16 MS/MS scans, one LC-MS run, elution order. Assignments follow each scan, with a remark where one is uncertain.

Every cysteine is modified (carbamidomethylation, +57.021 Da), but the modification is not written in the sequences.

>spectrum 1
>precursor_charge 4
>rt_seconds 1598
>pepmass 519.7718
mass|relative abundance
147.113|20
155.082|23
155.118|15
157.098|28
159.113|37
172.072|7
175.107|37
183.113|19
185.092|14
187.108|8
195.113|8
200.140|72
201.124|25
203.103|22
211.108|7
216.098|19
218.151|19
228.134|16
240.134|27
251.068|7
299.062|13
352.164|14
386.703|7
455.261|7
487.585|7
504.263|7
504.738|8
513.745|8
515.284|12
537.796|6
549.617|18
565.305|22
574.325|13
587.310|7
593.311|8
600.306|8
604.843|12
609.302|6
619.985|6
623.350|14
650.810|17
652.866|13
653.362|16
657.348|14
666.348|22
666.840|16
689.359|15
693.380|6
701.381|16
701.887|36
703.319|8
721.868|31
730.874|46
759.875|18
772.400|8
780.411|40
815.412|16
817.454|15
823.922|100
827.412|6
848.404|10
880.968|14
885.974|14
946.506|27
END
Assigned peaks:
| m/z | ion |
|---|---|
| 147.113 | y1+ |
| 218.151 | y2+ |
| 689.359 | y6+ |
| 817.454 | y7+ |
| 946.506 | y8+ |
| 537.796 | y9++ |
| 666.348 | y11++ |
| 730.874 | y12++ |
| 487.585 | y12+++ |
| 780.411 | y13++ |
| 823.922 | y14++ |
| 549.617 | y14+++ |
| 587.310 | y15+++ |
| 203.103 | b2+ |
| 200.140 | y2-H2O+ |
| 201.124 | y2-NH3+ |
| 593.311 | y10-NH3++ |
| 657.348 | y11-H2O++ |
| 721.868 | y12-H2O++ |
| 815.412 | y14-NH3++ |
| 185.092 | b2-H2O+ |
| 175.107 | a2+ |
| 159.113 | internal-SV-CO |
| 187.108 | internal-SV |
| 216.098 | internal-TN |
| 228.134 | internal-NL |
| 515.284 | internal-KEKE |
Sequences that fit:
1. TTNLSVEEQKEKERGEAK (prob. 0.99)
Molecular formula: C85H146N26O34 | Matched intensity: 58% | Bonds covered: 12 of 17 | Order not fixed by the main ion series: E8-Q9, E13-E16

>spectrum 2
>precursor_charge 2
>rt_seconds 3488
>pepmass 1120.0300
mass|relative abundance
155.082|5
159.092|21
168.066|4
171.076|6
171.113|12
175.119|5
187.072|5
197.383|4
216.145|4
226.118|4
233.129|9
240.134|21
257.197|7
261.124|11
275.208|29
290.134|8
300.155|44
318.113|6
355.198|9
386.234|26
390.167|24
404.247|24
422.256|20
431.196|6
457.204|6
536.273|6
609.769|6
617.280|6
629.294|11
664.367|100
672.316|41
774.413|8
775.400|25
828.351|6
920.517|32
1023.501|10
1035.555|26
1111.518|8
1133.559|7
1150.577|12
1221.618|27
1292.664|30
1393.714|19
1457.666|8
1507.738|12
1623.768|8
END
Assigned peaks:
| m/z | ion |
|---|---|
| 275.208 | y2+ |
| 404.247 | y3+ |
| 664.367 | y5+ |
| 920.517 | y7+ |
| 1035.555 | y8+ |
| 1150.577 | y9+ |
| 1221.618 | y10+ |
| 1292.664 | y11+ |
| 1393.714 | y12+ |
| 1507.738 | y13+ |
| 171.113 | b2+ |
| 300.155 | b3+ |
| 431.196 | b4+ |
| 617.280 | b5+ |
| 257.197 | y2-H2O+ |
| 386.234 | y3-H2O+ |
| 774.413 | y6-H2O+ |
| 775.400 | y6-NH3+ |
| 1133.559 | y9-NH3+ |
| 828.351 | b7-NH3+ |
| 187.072 | internal-GE |
| 226.118 | internal-QP |
| 233.129 | internal-PY-CO |
| 261.124 | internal-PY |
| 318.113 | internal-GEM |
| 390.167 | internal-PYE |
| 159.092 | immonium W |
Sequences that fit:
1. LGEMWNNTAADDKQPYEKK at M+1 (prob. 0.90)
Molecular formula: C97H148N26O33S | Matched intensity: 74% | Bonds covered: 14 of 18 | Order not fixed by the main ion series: L1-G2, K13-Q14, P15-Y16

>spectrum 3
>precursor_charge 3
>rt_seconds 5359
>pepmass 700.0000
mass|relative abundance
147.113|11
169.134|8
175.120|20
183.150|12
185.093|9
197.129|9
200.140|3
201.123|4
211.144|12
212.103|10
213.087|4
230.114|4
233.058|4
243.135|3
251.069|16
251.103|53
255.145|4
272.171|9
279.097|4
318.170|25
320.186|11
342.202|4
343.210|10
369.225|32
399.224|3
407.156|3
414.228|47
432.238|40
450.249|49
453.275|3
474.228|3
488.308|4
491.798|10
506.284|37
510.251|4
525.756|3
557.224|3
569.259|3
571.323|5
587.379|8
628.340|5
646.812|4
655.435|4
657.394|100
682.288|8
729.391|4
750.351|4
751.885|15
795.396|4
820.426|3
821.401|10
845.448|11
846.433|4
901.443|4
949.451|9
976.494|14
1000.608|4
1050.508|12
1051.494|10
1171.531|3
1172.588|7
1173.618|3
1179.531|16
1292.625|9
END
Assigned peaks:
| m/z | ion |
|---|---|
| 175.120 | y1+ |
| 272.171 | y2+ |
| 369.225 | y3+ |
| 506.284 | y4+ |
| 750.351 | y6+ |
| 821.401 | y7+ |
| 949.451 | y8+ |
| 1050.508 | y9+ |
| 525.756 | y9++ |
| 1179.531 | y10+ |
| 1292.625 | y11+ |
| 646.812 | y11++ |
| 751.885 | y13++ |
| 795.396 | y14++ |
| 279.097 | b2+ |
| 407.156 | b3+ |
| 255.145 | y2-NH3+ |
| 901.443 | b8-NH3+ |
| 251.103 | a2+ |
| 399.224 | internal-TSPL |
Sequences that fit:
1. DYQTSPLLETQAEDHPPR at M+1 (prob. 0.90)
Molecular formula: C90H137N25O33 | Matched intensity: 33% | Bonds covered: 14 of 17 | Order not fixed by the main ion series: D1-Y2, P6-L7, E13-D14

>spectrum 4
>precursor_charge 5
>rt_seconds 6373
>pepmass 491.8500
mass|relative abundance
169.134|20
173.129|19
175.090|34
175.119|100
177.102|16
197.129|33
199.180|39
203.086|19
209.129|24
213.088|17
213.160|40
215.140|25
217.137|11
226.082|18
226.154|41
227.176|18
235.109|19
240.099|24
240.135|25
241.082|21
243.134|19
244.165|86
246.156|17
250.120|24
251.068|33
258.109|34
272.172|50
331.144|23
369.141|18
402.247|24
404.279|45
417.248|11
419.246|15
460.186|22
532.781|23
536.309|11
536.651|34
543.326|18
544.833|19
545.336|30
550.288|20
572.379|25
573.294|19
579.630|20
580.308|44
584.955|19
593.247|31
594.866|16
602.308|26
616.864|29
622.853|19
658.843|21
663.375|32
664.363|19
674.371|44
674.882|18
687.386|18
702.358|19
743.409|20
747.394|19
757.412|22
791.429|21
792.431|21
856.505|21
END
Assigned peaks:
| m/z | ion |
|---|---|
| 244.165 | y2+ |
| 572.379 | y5+ |
| 856.505 | y7+ |
| 543.326 | y9++ |
| 616.864 | y10++ |
| 674.371 | y11++ |
| 203.086 | b2+ |
| 331.144 | b3+ |
| 460.186 | b4+ |
| 226.154 | y2-H2O+ |
| 747.394 | y12-NH3++ |
| 175.090 | a2+ |
Sequences that fit:
1. AMQEQLENYDFTKFHSLKPK at M+1 (prob. 0.90)
Molecular formula: C111H168N28O33S | Matched intensity: 23% | Bonds covered: 9 of 19 | Order not fixed by the main ion series: A1-M2, Q5-Y9, T12-K13, F14-H15, S16-K18, P19-K20

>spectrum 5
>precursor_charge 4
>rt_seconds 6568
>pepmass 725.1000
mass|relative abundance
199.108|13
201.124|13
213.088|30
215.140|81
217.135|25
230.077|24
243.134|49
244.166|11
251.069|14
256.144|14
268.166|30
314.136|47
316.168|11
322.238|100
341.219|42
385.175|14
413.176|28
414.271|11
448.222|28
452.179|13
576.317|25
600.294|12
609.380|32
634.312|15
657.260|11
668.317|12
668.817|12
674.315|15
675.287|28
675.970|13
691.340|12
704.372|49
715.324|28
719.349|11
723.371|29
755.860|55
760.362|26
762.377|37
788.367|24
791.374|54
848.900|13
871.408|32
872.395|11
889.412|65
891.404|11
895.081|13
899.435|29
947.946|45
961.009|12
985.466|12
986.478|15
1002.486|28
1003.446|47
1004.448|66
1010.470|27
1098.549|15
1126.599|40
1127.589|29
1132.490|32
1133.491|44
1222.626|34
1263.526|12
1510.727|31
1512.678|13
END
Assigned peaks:
| m/z | ion |
|---|---|
| 448.222 | y3+ |
| 576.317 | y4+ |
| 691.340 | y5+ |
| 762.377 | y6+ |
| 899.435 | y7+ |
| 1098.549 | y9+ |
| 1510.727 | y12+ |
| 755.860 | y12++ |
| 791.374 | y13++ |
| 848.900 | y14++ |
| 947.946 | y16++ |
| 215.140 | b2+ |
| 760.362 | b7+ |
| 889.412 | b8+ |
| 1002.486 | b9+ |
| 674.315 | y5-NH3+ |
| 1010.470 | y8-NH3+ |
| 871.408 | b8-H2O+ |
| 872.395 | b8-NH3+ |
| 985.466 | b9-NH3+ |
| 891.404 | b16-NH3++ |
| 314.136 | internal-PTD |
| 385.175 | internal-PTDA |
Sequences that fit:
1. TIDNMGKEIPTDAPWEAQHADKWDK at M+1 (prob. 0.90)
Molecular formula: C127H190N34O42S | Matched intensity: 40% | Bonds covered: 13 of 24 | Order not fixed by the main ion series: T1-I2, D3-K7, P10-T11, P14-E16, A17-Q18, W23-K25

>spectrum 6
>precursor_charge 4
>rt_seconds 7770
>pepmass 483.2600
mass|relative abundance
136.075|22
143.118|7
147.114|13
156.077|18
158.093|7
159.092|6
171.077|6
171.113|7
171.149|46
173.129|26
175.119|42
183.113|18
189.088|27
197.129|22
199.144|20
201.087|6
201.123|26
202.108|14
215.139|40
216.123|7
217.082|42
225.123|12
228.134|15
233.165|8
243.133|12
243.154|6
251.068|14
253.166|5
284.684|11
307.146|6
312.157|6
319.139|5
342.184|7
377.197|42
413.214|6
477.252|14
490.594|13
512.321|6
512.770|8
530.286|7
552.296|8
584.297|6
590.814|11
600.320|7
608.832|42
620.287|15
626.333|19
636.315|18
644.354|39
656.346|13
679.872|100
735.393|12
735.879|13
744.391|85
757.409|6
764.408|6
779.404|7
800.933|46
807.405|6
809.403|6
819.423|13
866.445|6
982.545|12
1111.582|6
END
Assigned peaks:
| m/z | ion |
|---|---|
| 175.119 | y1+ |
| 377.197 | y3+ |
| 620.287 | y5+ |
| 819.423 | y7+ |
| 552.296 | y9++ |
| 608.832 | y10++ |
| 644.354 | y11++ |
| 679.872 | y12++ |
| 744.391 | y13++ |
| 800.933 | y14++ |
| 201.123 | b2+ |
| 158.093 | y1-NH3+ |
| 600.320 | y10-NH3++ |
| 735.393 | y13-H2O++ |
| 735.879 | y13-NH3++ |
| 183.113 | b2-H2O+ |
| 312.157 | b3-H2O+ |
| 173.129 | a2+ |
| 189.088 | internal-SE-CO |
| 201.087 | internal-EA |
| 215.139 | internal-EL-CO |
| 217.082 | internal-SE |
| 225.123 | internal-EL-H2O |
| 243.133 | internal-EL |
Sequences that fit:
1. LSELEAALQRAKQDMAR (prob. 0.99)
Molecular formula: C80H140N26O27S | Matched intensity: 61% | Bonds covered: 11 of 16 | Order not fixed by the main ion series: L1-S2, Q9-R10, A11-K12, Q13-D14, M15-A16

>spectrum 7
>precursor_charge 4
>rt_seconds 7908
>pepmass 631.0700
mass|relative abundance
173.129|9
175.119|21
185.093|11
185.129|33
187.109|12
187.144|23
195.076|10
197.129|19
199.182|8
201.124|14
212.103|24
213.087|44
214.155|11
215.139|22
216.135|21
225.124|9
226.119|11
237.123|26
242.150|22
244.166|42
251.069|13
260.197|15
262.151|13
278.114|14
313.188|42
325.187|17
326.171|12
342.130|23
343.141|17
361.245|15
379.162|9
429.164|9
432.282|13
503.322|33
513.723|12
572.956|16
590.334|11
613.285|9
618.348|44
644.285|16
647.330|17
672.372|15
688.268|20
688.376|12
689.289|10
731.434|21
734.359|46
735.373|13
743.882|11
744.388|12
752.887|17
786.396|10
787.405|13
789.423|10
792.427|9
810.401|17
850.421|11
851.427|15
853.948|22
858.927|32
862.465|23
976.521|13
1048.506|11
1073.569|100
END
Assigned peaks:
| m/z | ion |
|---|---|
| 260.197 | y2+ |
| 361.245 | y3+ |
| 432.282 | y4+ |
| 503.322 | y5+ |
| 618.348 | y6+ |
| 731.434 | y7+ |
| 862.465 | y8+ |
| 976.521 | y9+ |
| 1073.569 | y10+ |
| 688.376 | y13++ |
| 752.887 | y14++ |
| 810.401 | y15++ |
| 858.927 | y16++ |
| 572.956 | y16+++ |
| 1048.506 | y19++ |
| 185.129 | b2+ |
| 313.188 | b3+ |
| 743.882 | y14-H2O++ |
| 850.421 | y16-NH3++ |
| 672.372 | b6-H2O+ |
| 787.405 | b7-H2O+ |
| 185.093 | internal-N[Deamidated]P-CO |
| 187.144 | internal-LT-CO |
| 197.129 | internal-LT-H2O |
| 212.103 | internal-PN |
| 213.087 | internal-N[Deamidated]P |
| 214.155 | internal-IQ-CO |
| 215.139 | internal-LT |
| 216.135 | internal-SK |
| 242.150 | internal-IQ |
| 342.130 | internal-PDE |
| 429.164 | internal-PDES |
| 644.285 | internal-PDESSK |
| 744.388 | y14-H2O++ iso1 |
Sequences that fit:
1. AIQLTYN[Deamidated]PDESSKPNMIDAATLK (prob. 0.85)
2. AIQLTYNPDESSKPNMIDAATLK at M+1 (prob. 0.10)
Molecular formula: C109H177N27O39S | Matched intensity: 62% | Bonds covered: 16 of 22 | Order not fixed by the main ion series: A1-I2, T5-N7, S11-K13, L22-K23

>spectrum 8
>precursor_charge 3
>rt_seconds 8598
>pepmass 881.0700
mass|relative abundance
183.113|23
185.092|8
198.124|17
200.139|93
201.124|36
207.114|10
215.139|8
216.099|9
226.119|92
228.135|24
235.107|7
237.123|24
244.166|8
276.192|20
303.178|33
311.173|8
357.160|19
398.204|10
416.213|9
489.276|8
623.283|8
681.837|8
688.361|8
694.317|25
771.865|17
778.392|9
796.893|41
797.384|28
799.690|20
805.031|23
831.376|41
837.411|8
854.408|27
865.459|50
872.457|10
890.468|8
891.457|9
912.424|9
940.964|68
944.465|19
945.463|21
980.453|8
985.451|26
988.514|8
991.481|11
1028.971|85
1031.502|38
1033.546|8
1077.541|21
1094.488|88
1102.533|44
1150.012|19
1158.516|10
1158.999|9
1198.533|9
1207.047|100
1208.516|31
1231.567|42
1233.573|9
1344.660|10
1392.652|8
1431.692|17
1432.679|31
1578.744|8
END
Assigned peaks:
| m/z | ion |
|---|---|
| 489.276 | y4+ |
| 865.459 | y7+ |
| 1077.541 | y9+ |
| 681.837 | y11++ |
| 796.893 | y13++ |
| 854.408 | y14++ |
| 985.451 | y16++ |
| 1028.971 | y17++ |
| 1094.488 | y18++ |
| 1158.516 | y19++ |
| 1207.047 | y20++ |
| 805.031 | y20+++ |
| 228.135 | b2+ |
| 1344.660 | y11-H2O+ |
| 1150.012 | y19-NH3++ |
| 1198.533 | y20-NH3++ |
| 200.139 | a2+ |
| 357.160 | internal-PQM |
Sequences that fit:
1. NIPQMSFDDTEREPDQTFSLNR at M+1 (prob. 0.85)
Molecular formula: C111H170N32O41S | Matched intensity: 42% | Bonds covered: 11 of 21 | Order not fixed by the main ion series: N1-I2, F7-D8, T10-E11, R12-E13, P14-D15, Q16-F18, S19-R22

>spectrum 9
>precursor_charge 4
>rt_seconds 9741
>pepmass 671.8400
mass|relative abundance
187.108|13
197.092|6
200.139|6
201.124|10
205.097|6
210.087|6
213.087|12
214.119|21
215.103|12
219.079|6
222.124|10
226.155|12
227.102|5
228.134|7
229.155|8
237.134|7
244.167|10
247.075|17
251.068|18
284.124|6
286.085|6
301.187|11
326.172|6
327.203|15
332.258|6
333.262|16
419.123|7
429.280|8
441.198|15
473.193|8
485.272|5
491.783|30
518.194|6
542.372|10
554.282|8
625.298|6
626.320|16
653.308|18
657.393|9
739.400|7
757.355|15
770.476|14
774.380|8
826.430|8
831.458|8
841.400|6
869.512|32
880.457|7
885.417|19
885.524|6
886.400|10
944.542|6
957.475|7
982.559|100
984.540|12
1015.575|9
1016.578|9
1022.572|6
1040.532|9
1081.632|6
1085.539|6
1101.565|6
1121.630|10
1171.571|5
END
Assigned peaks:
| m/z | ion |
|---|---|
| 244.167 | y2+ |
| 301.187 | y3+ |
| 429.280 | y4+ |
| 542.372 | y5+ |
| 657.393 | y6+ |
| 770.476 | y7+ |
| 982.559 | y9+ |
| 491.783 | y9++ |
| 1081.632 | y10+ |
| 419.123 | b4+ |
| 518.194 | b5+ |
| 1171.571 | b11+ |
| 226.155 | y2-H2O+ |
| 286.085 | b3-H2O+ |
| 326.172 | internal-PDL |
| 441.198 | internal-PDLD |
| 554.282 | internal-PDLDI |
| 626.320 | internal-PKVEGD |
Sequences that fit:
1. GDMDVSLPKVEGDMQVPDLDIKGPK at M+1 (prob. 0.90)
Molecular formula: C115H191N29O40S2 | Matched intensity: 38% | Bonds covered: 11 of 24 | Order not fixed by the main ion series: G1-D4, S6-E11, G12-Q15, P17-D18, P24-K25

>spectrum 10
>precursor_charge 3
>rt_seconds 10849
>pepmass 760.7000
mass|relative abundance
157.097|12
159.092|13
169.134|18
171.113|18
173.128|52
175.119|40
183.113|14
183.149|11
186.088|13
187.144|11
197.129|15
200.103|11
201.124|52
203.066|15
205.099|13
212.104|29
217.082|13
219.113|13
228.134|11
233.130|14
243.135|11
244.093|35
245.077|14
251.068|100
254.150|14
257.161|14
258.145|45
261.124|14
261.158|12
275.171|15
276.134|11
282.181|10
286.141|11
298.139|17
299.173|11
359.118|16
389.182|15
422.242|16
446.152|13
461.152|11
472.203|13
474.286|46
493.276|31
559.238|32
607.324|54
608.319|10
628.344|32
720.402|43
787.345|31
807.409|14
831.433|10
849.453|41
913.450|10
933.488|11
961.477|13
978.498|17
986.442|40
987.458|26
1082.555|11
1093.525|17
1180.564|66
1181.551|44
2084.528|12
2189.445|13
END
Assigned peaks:
| m/z | ion |
|---|---|
| 275.171 | y2+ |
| 422.242 | y3+ |
| 493.276 | y4+ |
| 607.324 | y5+ |
| 720.402 | y6+ |
| 849.453 | y7+ |
| 978.498 | y8+ |
| 1093.525 | y9+ |
| 1180.564 | y10+ |
| 201.124 | b2+ |
| 559.238 | b5+ |
| 787.345 | b7+ |
| 986.442 | b9+ |
| 257.161 | y2-H2O+ |
| 258.145 | y2-NH3+ |
| 831.433 | y7-H2O+ |
| 961.477 | y8-NH3+ |
| 183.113 | b2-H2O+ |
| 298.139 | b3-H2O+ |
| 173.128 | a2+ |
| 186.088 | internal-NA |
| 200.103 | internal-QA |
| 203.066 | internal-SD |
| 217.082 | internal-DE-CO |
| 219.113 | internal-AF |
| 228.134 | internal-LN |
| 243.135 | internal-EL |
| 244.093 | internal-DQ |
| 245.077 | internal-DE |
| 276.134 | internal-FQ |
| 299.173 | internal-LNA |
| 359.118 | internal-DQD |
| 446.152 | internal-SDQD |
| 461.152 | internal-SDEE |
| 472.203 | internal-DQDL |
Sequences that fit:
1. LSDQDLDQALSDEELNAFQK at M+1 (prob. 0.90)
Molecular formula: C96H151N25O39 | Matched intensity: 58% | Bonds covered: 13 of 19 | Order not fixed by the main ion series: L1-S2, D3-D5, L6-D7, Q8-A9, Q19-K20

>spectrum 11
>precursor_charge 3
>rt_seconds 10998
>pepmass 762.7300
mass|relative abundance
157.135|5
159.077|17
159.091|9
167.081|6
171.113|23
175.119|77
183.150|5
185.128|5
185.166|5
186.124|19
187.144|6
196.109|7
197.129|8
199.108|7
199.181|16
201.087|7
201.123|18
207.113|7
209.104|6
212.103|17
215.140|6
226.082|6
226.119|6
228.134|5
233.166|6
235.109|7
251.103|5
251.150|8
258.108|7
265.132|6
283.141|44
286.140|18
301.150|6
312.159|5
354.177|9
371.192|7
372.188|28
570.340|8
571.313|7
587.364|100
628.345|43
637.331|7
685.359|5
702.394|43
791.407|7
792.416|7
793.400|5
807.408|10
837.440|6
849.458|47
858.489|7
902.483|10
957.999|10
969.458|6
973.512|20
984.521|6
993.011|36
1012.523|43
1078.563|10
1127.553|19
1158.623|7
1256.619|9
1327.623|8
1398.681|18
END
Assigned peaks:
| m/z | ion |
|---|---|
| 175.119 | y1+ |
| 587.364 | y5+ |
| 702.394 | y6+ |
| 849.458 | y7+ |
| 1012.523 | y8+ |
| 1127.553 | y9+ |
| 993.011 | y16++ |
| 301.150 | b3+ |
| 372.188 | b4+ |
| 1158.623 | b10+ |
| 637.331 | b11++ |
| 570.340 | y5-NH3+ |
| 685.359 | y6-NH3+ |
| 283.141 | b3-H2O+ |
| 354.177 | b4-H2O+ |
| 571.313 | b10-NH3++ |
| 1256.619 | b11-NH3+ |
| 157.135 | internal-AL-CO |
| 185.128 | internal-AL |
| 186.124 | internal-GK |
| 228.134 | internal-NL |
Sequences that fit:
1. DGKALERFLQDYFDGNLKR at M+1 (prob. 0.90)
Molecular formula: C102H157N29O31 | Matched intensity: 56% | Bonds covered: 8 of 18 | Order not fixed by the main ion series: D1-K3, L5-Q10, G15-K18

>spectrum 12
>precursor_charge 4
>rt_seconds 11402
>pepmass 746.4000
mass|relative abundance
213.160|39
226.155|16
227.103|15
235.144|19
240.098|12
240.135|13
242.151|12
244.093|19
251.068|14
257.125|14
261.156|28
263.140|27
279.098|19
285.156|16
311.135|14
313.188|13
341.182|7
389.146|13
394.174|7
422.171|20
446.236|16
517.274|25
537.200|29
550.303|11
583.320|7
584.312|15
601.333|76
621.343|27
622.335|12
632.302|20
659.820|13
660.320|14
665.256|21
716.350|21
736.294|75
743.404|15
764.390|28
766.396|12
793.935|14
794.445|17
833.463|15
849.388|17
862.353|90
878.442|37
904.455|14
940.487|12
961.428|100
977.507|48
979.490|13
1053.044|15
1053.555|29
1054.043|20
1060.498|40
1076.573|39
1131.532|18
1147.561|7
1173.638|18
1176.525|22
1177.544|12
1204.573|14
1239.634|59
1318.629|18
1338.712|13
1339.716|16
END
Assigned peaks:
| m/z | ion |
|---|---|
| 261.156 | y2+ |
| 601.333 | y5+ |
| 764.390 | y6+ |
| 878.442 | y7+ |
| 977.507 | y8+ |
| 1076.573 | y9+ |
| 1239.634 | y10+ |
| 1338.712 | y11+ |
| 213.160 | b2+ |
| 1173.638 | b12+ |
| 583.320 | y5-H2O+ |
| 584.312 | y5-NH3+ |
| 244.093 | internal-DAG |
| 285.156 | internal-GNL |
| 313.188 | internal-VVN |
| 341.182 | internal-PKD |
| 1339.716 | y11+ iso1 |
Sequences that fit:
1. LVEGILHAPDAGWGNLVYVVNYPKDNK at M+1 (prob. 0.85)
Molecular formula: C138H209N35O39 | Matched intensity: 32% | Bonds covered: 10 of 26 | Order not fixed by the main ion series: L1-V2, E3-G12, W13-L16, P23-D25, N26-K27

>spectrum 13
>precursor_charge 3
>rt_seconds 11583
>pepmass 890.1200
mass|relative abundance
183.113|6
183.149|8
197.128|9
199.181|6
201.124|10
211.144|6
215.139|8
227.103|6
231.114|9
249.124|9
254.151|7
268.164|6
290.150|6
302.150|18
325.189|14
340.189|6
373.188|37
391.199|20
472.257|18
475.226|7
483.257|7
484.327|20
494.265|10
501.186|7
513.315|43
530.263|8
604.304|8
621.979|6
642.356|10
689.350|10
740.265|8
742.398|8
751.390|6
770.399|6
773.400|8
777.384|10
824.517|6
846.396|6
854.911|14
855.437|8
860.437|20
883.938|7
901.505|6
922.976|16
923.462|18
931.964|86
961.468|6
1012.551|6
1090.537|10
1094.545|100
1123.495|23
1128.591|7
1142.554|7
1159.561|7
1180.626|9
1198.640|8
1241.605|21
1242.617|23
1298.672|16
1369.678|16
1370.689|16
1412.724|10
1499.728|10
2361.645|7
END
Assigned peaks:
| m/z | ion |
|---|---|
| 513.315 | y4+ |
| 642.356 | y5+ |
| 773.400 | y6+ |
| 860.437 | y7+ |
| 1094.545 | y9+ |
| 1241.605 | y10+ |
| 1369.678 | y11+ |
| 854.911 | y14++ |
| 931.964 | y16++ |
| 290.150 | b3+ |
| 391.199 | b4+ |
| 1298.672 | b13+ |
| 922.976 | y16-H2O++ |
| 923.462 | y16-NH3++ |
| 373.188 | b4-H2O+ |
| 472.257 | b5-H2O+ |
| 183.113 | internal-TV-H2O |
| 183.149 | internal-PL-CO |
| 201.124 | internal-TV |
| 211.144 | internal-PL |
| 227.103 | internal-EP |
| 231.114 | internal-FT-H2O |
| 249.124 | internal-FT |
| 268.164 | internal-GPL |
| 340.189 | internal-PLE |
| 494.265 | internal-PGPLE |
| 1242.617 | y10+ iso1 |
| 1370.689 | y11+ iso1 |
Sequences that fit:
1. AAFTVSLDPGPLEQFPHSMEPQLR at M+1 (prob. 0.90)
Molecular formula: C120H183N31O36S | Matched intensity: 64% | Bonds covered: 11 of 23 | Order not fixed by the main ion series: A1-F3, V5-D8, P9-G10, P11-E13, P16-H17, P21-R24

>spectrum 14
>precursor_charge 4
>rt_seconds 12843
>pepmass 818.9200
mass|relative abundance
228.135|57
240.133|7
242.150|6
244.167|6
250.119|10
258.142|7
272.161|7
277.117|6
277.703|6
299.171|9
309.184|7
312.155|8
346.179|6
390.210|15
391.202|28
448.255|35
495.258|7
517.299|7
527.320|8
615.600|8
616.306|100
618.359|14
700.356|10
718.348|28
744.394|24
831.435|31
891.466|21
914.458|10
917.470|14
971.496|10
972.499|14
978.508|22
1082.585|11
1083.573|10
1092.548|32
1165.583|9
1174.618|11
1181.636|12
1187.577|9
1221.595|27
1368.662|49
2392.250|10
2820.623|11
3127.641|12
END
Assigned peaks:
| m/z | ion |
|---|---|
| 390.210 | y4+ |
| 616.306 | y6+ |
| 744.394 | y7+ |
| 891.466 | y8+ |
| 978.508 | y9+ |
| 1092.548 | y10+ |
| 1221.595 | y11+ |
| 1368.662 | y12+ |
| 228.135 | b2+ |
| 242.150 | internal-GLA |
| 272.161 | internal-LTG |
| 277.117 | internal-FE |
Sequences that fit:
1. NLPYKGGNTLTGLALN[Deamidated]YIFENSFKPEAGSR (prob. 0.40)
2. NLPYKGGN[Deamidated]TLTGLALNYIFENSFKPEAGSR (prob. 0.40)

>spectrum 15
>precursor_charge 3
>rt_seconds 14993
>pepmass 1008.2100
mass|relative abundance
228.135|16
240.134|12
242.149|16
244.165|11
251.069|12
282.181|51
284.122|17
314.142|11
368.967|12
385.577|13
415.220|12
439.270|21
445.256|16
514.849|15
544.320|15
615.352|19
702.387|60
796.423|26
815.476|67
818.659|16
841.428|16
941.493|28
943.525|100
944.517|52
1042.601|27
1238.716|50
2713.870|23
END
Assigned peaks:
| m/z | ion |
|---|---|
| 445.256 | y4+ |
| 544.320 | y5+ |
| 615.352 | y6+ |
| 702.387 | y7+ |
| 815.476 | y8+ |
| 943.525 | y9+ |
| 1042.601 | y10+ |
| 1238.716 | y12+ |
| 314.142 | b3+ |
| 228.135 | internal-VQ |
| 242.149 | internal-LQ |
| 415.220 | internal-TLEA |
Sequences that fit:
1. AQNVTLEAILQNATSDNPVVQLSAVQAAR at M+1 (prob. 0.75)
2. AQN[Deamidated]VTLEAILQNATSDNPVVQLSAVQAAR (prob. 0.05)
3. AQ[Deamidated]NVTLEAILQNATSDNPVVQLSAVQAAR (prob. 0.05)

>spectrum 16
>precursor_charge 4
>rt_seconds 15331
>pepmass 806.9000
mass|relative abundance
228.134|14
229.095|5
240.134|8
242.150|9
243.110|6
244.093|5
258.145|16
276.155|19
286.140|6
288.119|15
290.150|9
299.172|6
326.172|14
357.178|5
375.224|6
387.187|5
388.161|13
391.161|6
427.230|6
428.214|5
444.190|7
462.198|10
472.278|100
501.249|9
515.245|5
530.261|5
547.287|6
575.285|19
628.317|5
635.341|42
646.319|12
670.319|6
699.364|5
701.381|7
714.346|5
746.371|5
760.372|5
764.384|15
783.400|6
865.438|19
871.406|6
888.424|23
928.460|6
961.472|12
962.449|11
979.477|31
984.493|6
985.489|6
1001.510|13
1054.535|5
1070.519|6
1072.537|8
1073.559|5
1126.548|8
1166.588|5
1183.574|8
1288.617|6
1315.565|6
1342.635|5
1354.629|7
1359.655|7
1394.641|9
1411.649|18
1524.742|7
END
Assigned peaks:
| m/z | ion |
|---|---|
| 276.155 | y2+ |
| 375.224 | y3+ |
| 472.278 | y4+ |
| 635.341 | y5+ |
| 764.384 | y6+ |
| 865.438 | y7+ |
| 979.477 | y8+ |
| 1126.548 | y9+ |
| 1183.574 | y10+ |
| 1354.629 | y12+ |
| 1411.649 | y13+ |
| 1524.742 | y14+ |
| 290.150 | b3+ |
| 462.198 | b5+ |
| 575.285 | b6+ |
| 646.319 | b7+ |
| 760.372 | b8+ |
| 888.424 | b9+ |
| 1001.510 | b10+ |
| 1072.537 | b11+ |
| 1288.617 | b13+ |
| 1359.655 | b14+ |
| 258.145 | y2-H2O+ |
| 746.371 | y6-H2O+ |
| 961.472 | y8-H2O+ |
| 962.449 | y8-NH3+ |
| 1394.641 | y13-NH3+ |
| 444.190 | b5-H2O+ |
| 628.317 | b7-H2O+ |
| 871.406 | b9-NH3+ |
| 984.493 | b10-NH3+ |
| 1054.535 | b11-H2O+ |
| 1342.635 | b14-NH3+ |
| 547.287 | a6+ |
| 228.134 | internal-LGG |
| 229.095 | internal-GGN |
| 242.150 | internal-QL |
| 243.110 | internal-NQ |
| 244.093 | internal-AGD |
| 286.140 | internal-GDI |
| 288.119 | internal-ATD |
| 299.172 | internal-IAN |
| 326.172 | internal-PVE |
| 357.178 | internal-AGDI |
| 387.187 | internal-TDAV |
| 391.161 | internal-FAGD |
| 427.230 | internal-IANQ |
| 985.489 | b10-NH3+ iso1 |
Sequences that fit:
1. AFAGDIANQLATDAVQ[Deamidated]ILGGNGFNTEYPVEK (prob. 0.70)
2. AFAGDIANQLATDAVQILGGNGFNTEYPVEK at M+1 (prob. 0.30)

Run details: Organism(s): Homo sapiens. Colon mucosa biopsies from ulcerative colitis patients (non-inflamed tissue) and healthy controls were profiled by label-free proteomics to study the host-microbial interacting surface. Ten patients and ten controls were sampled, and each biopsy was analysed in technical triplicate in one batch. The sample: material: colon mucosa biopsy (sigmoid); clinical group: ulcerative colitis (non-inflamed tissue); method: nanoLC C18, Q Exactive Plus, positive DDA, label-free. Proteolytic enzyme: trypsin. The technique used to fragment the peptides was HCD.